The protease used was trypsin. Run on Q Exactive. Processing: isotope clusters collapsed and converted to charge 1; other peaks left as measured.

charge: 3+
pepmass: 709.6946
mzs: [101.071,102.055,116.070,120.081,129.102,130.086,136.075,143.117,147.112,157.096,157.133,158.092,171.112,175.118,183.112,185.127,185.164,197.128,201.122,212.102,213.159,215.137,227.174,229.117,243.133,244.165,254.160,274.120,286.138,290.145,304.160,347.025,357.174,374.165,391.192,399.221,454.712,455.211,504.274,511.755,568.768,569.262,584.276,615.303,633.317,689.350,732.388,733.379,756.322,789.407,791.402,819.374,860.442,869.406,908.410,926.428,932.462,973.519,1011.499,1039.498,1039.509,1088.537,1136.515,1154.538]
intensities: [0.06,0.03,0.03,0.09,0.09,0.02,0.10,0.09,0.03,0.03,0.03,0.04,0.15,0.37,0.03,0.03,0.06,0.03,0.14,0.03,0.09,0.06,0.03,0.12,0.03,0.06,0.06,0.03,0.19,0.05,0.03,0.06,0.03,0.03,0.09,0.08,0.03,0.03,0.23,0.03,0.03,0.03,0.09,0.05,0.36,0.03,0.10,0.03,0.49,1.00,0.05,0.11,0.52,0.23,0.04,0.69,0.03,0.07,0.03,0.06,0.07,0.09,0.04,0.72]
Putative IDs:
* RPNTDGDLGLDLAGVELTDR 0.99
Mods: none
Molecular formula: C88H147N27O34
Explained intensity: 85%
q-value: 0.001
Observed mass: 2126.062 Da
Residues the ladder does not order: R1-P2, N3-D5, G6-D7
Peak assignments: 175.118 y(1); 290.145 y(2); 391.192 y(3); 504.274 y(4); 633.317 y(5); 732.388 y(6); 789.407 y(7); 860.442 y(8); 973.519 y(9); 254.160 b(2); 584.276 b(5); 756.322 b(7); 869.406 b(8); 926.428 b(9); 1039.509 b(10); 1154.538 b(11); 158.092 y(1)-NH3; 374.165 y(3)-NH3; 615.303 y(5)-H2O; 908.410 b(9)-H2O; 454.712 b(9)-H2O^2; 568.768 b(11)-H2O^2; 569.262 b(11)-NH3^2; 129.102 internal GV-CO; 143.117 internal LG-CO; 157.096 internal GV; 157.133 internal LA-CO; 171.112 internal LG; 185.127 internal LA; 197.128 internal LT-H2O; 201.122 internal DL-CO; 212.102 internal PN; 215.137 internal LT; 229.117 internal DL; 243.133 internal EL; 286.138 internal GDL; 357.174 internal DLAG; 399.221 internal DLGL; 102.055 imm E; 455.211 b(9)-H2O^2 M+1